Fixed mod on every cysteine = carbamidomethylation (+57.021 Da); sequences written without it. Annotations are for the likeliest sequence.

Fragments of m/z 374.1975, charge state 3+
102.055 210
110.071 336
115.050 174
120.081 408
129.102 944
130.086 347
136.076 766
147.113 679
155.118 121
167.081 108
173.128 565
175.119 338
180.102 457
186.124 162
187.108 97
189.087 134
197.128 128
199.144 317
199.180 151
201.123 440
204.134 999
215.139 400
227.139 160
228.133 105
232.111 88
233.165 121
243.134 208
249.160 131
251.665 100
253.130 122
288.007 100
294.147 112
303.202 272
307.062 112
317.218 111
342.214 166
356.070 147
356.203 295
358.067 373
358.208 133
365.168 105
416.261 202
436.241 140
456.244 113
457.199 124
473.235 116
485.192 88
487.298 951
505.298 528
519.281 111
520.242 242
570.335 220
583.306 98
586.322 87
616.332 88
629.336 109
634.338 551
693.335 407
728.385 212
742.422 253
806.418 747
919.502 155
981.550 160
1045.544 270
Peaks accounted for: y_1 = 147.113 | y_5 = 693.335 | y_6 = 806.418 | y_7 = 919.502 | b_2 = 115.050 | y_1-H2O = 129.102 | y_1-NH3 = 130.086 | y_5-CH4SO = 629.336 | y_6-CH4SO = 742.422 | y_9-H2O = 1045.544 | imm E = 102.055
First choice: GGSIINEM(+15.99)RK - 99%
Calculated monoisotopic mass: 1119.5706 Da
Intensity explained: 25%
Bonds covered: 5 of 9
Stretches of unproven order: N6-R9

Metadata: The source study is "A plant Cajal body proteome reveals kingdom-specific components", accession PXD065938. Sample source (organism): Nicotiana benthamiana. Proteolysis was carried out with trypsin. Processing: isotope clusters collapsed and converted to charge 1; other peaks left as measured.